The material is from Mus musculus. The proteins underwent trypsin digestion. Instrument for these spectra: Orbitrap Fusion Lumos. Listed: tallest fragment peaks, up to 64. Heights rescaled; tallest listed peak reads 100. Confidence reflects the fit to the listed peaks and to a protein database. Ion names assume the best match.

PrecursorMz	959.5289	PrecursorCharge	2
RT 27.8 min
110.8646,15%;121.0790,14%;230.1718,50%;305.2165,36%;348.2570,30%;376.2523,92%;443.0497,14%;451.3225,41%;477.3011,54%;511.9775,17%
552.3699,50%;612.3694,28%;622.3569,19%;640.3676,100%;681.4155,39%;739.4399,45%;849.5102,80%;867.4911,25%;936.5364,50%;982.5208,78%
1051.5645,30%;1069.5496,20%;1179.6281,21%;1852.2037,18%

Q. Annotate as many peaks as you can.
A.
451.3225,y1 +K(+304.21)
552.3699,y2 +T
681.4155,y3 +E
849.5102,y5 +PA
936.5364,y6 +S
1051.5645,y7 +D
1179.6281,y8 +Q
376.2523,b1 +(+304.21)-A
477.3011,b2 +T
640.3676,b3 +Y
739.4399,b4 +V
867.4911,b5 +Q
982.5208,b6 +D
1069.5496,b7 +S
622.3569,b3-H2O
348.2570,a1
612.3694,a3
305.2165,cleaved tag

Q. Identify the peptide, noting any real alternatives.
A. (+304.21)-ATYVQDSPAETK(+304.21) (confident)

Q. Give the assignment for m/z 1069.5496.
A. Assignment for m/z 1069.5496: b7, i.e. the first 7 residues (ATYVQDS), charge 1+.

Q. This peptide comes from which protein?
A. Gamma-aminobutyric acid receptor subunit alpha-3 (Gabra3, P26049), residues 436 to 447.

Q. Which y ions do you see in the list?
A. y1, y2, y3, y5, y6, y7 and y8.

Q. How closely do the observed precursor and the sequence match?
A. Compared with the calculated m/z (959.5243), the error amounts to +4.8 ppm.